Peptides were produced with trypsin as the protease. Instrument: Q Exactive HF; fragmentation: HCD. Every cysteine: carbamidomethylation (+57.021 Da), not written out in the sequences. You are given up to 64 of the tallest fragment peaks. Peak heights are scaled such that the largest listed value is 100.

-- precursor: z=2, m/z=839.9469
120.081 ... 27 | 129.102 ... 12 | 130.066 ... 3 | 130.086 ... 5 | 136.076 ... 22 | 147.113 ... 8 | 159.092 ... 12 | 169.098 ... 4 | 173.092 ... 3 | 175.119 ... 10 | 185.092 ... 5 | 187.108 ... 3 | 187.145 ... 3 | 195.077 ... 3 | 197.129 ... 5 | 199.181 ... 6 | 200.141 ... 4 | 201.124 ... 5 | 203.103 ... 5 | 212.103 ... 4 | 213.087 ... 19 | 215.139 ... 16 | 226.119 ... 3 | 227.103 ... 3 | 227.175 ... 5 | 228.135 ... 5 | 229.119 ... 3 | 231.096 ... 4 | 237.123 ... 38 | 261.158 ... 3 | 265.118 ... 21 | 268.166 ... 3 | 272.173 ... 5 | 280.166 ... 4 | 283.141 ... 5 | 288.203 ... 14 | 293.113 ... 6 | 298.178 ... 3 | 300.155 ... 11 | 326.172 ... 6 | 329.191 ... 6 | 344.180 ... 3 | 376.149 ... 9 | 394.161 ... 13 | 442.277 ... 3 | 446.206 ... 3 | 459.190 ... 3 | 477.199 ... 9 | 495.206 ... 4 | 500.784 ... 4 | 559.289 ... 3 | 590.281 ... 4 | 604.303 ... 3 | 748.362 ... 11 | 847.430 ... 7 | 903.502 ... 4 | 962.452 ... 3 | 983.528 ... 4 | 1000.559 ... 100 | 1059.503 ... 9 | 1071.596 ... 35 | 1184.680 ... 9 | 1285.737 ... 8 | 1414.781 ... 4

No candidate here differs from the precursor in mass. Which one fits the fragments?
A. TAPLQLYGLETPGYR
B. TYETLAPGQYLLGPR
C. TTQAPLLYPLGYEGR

Choice B (TYETLAPGQYLLGPR).

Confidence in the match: 99%
What each peak is: 136.076: immonium Y; 169.098: int AP; 175.119: y1; 187.145: int TL-CO; 197.129: int TL-H2O; 199.181: int LL-CO; 203.103: int ET-CO; 213.087: int ET-H2O; 215.139: int TL; 226.119: int APG; 227.175: int LL; 231.096: int ET; 237.123: a2; 265.118: b2; 268.166: int LGP; 272.173: y2; 283.141: int PGQ; 293.113: int YE; 326.172: int ETL-H2O; 329.191: y3; 344.180: int ETL; 376.149: b3-H2O; 394.161: b3; 442.277: y4; 446.206: int PGQY; 477.199: b4-H2O; 495.206: b4; 500.784: y9^2+; 559.289: int PGQYL; 590.281: b5-H2O; 903.502: y8; 983.528: y9-NH3; 1000.559: y9; 1071.596: y10; 1184.680: y11; 1285.737: y12; 1414.781: y13